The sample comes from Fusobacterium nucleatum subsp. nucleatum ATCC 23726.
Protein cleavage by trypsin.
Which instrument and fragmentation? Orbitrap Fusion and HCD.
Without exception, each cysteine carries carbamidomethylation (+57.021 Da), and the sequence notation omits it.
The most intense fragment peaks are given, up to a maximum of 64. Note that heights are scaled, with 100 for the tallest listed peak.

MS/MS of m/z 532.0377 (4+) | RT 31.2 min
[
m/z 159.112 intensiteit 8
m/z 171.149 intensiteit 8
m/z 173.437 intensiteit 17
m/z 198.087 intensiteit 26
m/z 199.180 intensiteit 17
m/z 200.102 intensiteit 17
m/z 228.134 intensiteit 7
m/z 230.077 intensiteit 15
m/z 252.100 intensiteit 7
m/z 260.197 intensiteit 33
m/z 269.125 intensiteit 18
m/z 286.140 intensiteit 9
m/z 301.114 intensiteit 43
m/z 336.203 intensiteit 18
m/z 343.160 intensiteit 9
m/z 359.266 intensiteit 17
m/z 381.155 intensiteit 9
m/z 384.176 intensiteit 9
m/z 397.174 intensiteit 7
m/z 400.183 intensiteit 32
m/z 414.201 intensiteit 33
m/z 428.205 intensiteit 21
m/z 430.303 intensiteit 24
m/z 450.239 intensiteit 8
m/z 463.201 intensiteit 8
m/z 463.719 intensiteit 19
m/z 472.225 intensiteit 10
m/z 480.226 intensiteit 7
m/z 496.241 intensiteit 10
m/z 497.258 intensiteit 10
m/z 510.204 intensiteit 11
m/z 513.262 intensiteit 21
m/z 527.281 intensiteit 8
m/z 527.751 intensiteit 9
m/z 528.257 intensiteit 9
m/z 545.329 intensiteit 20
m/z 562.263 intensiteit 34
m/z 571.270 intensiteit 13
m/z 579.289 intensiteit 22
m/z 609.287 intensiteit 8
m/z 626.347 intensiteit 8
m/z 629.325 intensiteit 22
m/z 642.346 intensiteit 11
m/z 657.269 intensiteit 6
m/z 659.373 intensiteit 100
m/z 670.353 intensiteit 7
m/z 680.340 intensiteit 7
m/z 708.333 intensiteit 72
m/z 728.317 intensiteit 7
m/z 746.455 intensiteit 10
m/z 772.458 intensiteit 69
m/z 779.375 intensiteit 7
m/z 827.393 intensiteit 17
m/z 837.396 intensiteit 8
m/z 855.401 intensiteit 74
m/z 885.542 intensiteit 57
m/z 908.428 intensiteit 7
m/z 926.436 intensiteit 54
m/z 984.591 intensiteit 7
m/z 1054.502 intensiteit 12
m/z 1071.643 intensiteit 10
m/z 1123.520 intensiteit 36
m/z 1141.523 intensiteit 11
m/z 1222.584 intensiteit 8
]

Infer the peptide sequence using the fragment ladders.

From precursor m/z 532.0377 and charge 4+, the neutral mass comes to 2124.122 Da.

Starting from water plus a proton (19.018), the y series reads from the C-terminus:
y2 260.197: +241.179 = a gap (could be K + L/I, in either order)
y3 359.266: +99.069 = V
y4 430.303: +71.037 = A
y5 545.329: +115.026 = D
y6 659.373: +114.044 = N
y7 772.458: +113.085 = L/I
y8 885.542: +113.084 = L/I
y10 1071.643: +186.101 = a gap (could be S + V, in either order)
From the final y ion to the full peptide (MH+): 1053.49 = unidentified residues

Reading the b ions from the N-terminus, with a proton (1.007) as the start:
b ion 336.203: +335.196 = unidentified residues
b ion 579.289: +243.086 = a gap (could be D + Q, or E + N, or G + W, in either order)
b ion 708.333: +129.044 = E
b ion 855.401: +147.068 = F
b ion 926.436: +71.035 = A
b ion 1054.502: +128.066 = Q
b ion 1141.523: +87.021 = S

b 1141.523 plus y 885.542 differs from the neutral mass plus two protons by 99.07 = V

Reading, N- to C-terminus: {335.196}{243.086}EFAQSVLLNDAV{241.179} (unresolved stretches are given as masses). Leu and Ile weigh the same, so both are written L.

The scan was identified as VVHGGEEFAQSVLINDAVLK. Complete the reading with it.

Gap 335.196 -> VVH (335.196)
Gap 243.086 -> GGE (243.086)
Gap 241.179 -> LK (241.179)
The whole peptide comes to 2124.122 Da, against 2124.122 measured.

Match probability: 0.99
Explained peaks:
171.149 → a2
200.102 → int AQ
228.134 → int IN
230.077 → int ND
260.197 → y2
286.140 → int DAV
301.114 → int NDA
336.203 → b3
343.160 → int IND
359.266 → y3
381.155 → int HGGE
400.183 → int NDAV
414.201 → int INDA
428.205 → b8^2
430.303 → y4
463.719 → b9^2
527.751 → b10^2
528.257 → b10^2 iso1
545.329 → y5
562.263 → b11-H2O^2
571.270 → b11^2
579.289 → b6
642.346 → y6-NH3
659.373 → y6
680.340 → a7
708.333 → b7
772.458 → y7
837.396 → b8-H2O
855.401 → b8
885.542 → y8
908.428 → b9-H2O
926.436 → b9
1054.502 → b10
1071.643 → y10
1123.520 → b11-H2O
1141.523 → b11
1222.584 → b12-H2O